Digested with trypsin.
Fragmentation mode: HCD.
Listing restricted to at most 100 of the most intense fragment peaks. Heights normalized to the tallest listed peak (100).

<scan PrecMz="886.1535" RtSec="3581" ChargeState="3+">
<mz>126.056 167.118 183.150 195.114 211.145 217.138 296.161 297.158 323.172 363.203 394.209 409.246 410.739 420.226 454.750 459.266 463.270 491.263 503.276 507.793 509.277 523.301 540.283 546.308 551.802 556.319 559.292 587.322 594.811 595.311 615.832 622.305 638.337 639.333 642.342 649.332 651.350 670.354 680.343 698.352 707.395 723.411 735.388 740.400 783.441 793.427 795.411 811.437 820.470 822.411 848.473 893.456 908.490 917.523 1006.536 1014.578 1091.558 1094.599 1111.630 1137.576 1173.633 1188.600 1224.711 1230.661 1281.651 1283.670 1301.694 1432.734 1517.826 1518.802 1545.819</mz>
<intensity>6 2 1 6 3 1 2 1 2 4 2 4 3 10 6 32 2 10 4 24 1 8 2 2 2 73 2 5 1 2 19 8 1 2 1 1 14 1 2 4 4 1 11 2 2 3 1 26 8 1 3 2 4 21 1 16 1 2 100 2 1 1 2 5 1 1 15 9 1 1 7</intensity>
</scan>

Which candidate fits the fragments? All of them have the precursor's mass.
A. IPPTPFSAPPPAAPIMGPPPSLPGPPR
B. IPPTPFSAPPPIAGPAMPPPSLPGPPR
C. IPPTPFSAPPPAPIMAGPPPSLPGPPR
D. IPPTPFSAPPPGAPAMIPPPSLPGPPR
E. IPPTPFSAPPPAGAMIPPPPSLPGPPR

Chosen: E (IPPTPFSAPPPAGAMIPPPPSLPGPPR). Matching the b and y ions to the spectrum gives 14 for A, 13 for B, 14 for C, 14 for D and 21 for E.

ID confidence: 85%
Alternative assignments: PIPTPFSAPPPAGAMIPPPPSLPGPPR	15%
Peaks accounted for (top candidate): 167.118 = int PP-CO, 183.150 = a2, 195.114 = int PP, 211.145 = b2, 296.161 = int PPT, 297.158 = int PAGA, 323.172 = int PPAG, 363.203 = int APPP, 394.209 = int PPAGA, 409.246 = b4, 410.739 = y8²⁺, 420.226 = int PPPAG, 459.266 = y9²⁺, 491.263 = int PPPAGA, 507.793 = y10²⁺, 523.301 = y5, 540.283 = int PPTPF, 556.319 = y11²⁺, 723.411 = y7, 740.400 = b7, 783.441 = a8, 793.427 = b8-H2O, 811.437 = b8, 820.470 = y8, 908.490 = b9, 917.523 = y9, 1014.578 = y10, 1094.599 = y11-NH3, 1111.630 = y11, 1173.633 = b12, 1224.711 = y12, 1230.661 = b13, 1301.694 = b14, 1432.734 = b15, 1517.826 = a16, 1545.819 = b16